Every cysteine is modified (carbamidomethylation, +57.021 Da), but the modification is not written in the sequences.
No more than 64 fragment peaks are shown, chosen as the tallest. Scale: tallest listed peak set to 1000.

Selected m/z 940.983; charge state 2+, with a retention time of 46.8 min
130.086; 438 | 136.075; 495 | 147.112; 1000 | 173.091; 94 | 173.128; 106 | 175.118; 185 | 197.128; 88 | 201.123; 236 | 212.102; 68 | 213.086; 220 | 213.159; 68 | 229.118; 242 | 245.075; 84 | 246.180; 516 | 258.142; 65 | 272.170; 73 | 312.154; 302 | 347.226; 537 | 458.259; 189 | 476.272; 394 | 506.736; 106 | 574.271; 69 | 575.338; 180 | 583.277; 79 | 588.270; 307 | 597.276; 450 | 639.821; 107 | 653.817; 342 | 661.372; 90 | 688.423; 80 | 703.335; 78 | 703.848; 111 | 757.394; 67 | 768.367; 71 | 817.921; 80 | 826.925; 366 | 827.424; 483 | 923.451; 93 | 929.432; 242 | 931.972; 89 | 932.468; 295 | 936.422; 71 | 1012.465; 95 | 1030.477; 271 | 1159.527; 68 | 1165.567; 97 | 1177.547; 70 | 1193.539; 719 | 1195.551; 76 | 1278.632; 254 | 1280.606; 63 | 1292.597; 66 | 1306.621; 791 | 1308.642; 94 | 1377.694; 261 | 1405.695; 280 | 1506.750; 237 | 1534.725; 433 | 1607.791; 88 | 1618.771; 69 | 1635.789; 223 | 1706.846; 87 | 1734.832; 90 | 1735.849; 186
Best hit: IDESDRNVTYLVETVK
Probability: 99%
Alternatives: none in contention
Modifications: none
Elemental formula: C81H133N21O30
Calculated mass: 1879.9527 Da
Intensity explained: 80%
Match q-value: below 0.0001
Source protein: Aminoacyl-transfer RNA synthetases class-II family profile domain-containing protein (PHATRDRAFT_44902, B7FW24)
Species: Phaeodactylum tricornutum
What each peak is:
ion	m/z
y(1)-NH3	130.086
immonium Y	136.075
y(1)	147.112
a(2)	201.123
int. LV	213.159
b(2)	229.118
int. DE	245.075
y(2)	246.180
y(3)	347.226
y(4)-H2O	458.259
y(4)	476.272
b(9)-H2O(2+)	506.736
y(5)	575.338
b(10)-H2O(2+)	588.270
b(10)(2+)	597.276
b(11)(2+)	653.817
y(11)(2+)	661.372
y(6)	688.423
y(14)-H2O(2+)	817.921
y(14)(2+)	826.925
y(14)(2+) isotope	827.424
b(8)	929.432
precursor-H2O(2+)	931.972
precursor-NH3(2+)	932.468
b(9)-H2O	1012.465
b(9)	1030.477
b(10)	1193.539
a(11)	1278.632
b(11)	1306.621
a(12)	1377.694
b(12)	1405.695
b(13)	1534.725
a(14)	1607.791
b(14)-NH3	1618.771
b(14)	1635.789
a(15)	1706.846
b(15)	1734.832
b(15) isotope	1735.849

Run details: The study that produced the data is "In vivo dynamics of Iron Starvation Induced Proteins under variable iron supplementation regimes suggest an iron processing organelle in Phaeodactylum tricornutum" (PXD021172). Derived from Phaeodactylum tricornutum. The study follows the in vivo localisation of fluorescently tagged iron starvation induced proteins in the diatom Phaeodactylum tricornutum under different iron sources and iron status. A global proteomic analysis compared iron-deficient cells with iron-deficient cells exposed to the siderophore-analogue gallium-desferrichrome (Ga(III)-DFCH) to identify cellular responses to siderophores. Conditions of this sample: material: cells. Digestion protease: trypsin. Instrument of acquisition: Q Exactive Plus.